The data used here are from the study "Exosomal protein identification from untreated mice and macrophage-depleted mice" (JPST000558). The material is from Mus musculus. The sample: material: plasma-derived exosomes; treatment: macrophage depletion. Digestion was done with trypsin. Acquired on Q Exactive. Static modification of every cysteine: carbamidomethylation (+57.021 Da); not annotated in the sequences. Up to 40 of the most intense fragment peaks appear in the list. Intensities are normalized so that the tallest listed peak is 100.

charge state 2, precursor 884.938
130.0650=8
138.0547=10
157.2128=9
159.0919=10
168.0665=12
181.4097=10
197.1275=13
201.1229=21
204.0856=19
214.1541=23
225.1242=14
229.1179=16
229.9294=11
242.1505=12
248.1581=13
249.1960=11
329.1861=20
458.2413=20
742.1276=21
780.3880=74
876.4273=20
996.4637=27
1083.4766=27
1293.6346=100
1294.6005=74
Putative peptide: QLSFPLSSEPTQGSYK [0.90]
Modified residues: none
Matched intensity: 56%
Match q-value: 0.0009
Fragment matches: {"y12": 1293.6346, "y7": 780.3880, "y9": 996.4637, "a2": 214.1541, "int. LS": 201.1229, "p-NH3^2": 876.4273, "b4-H2O": 458.2413, "b3": 329.1861, "b2-NH3": 225.1242, "b2": 242.1505}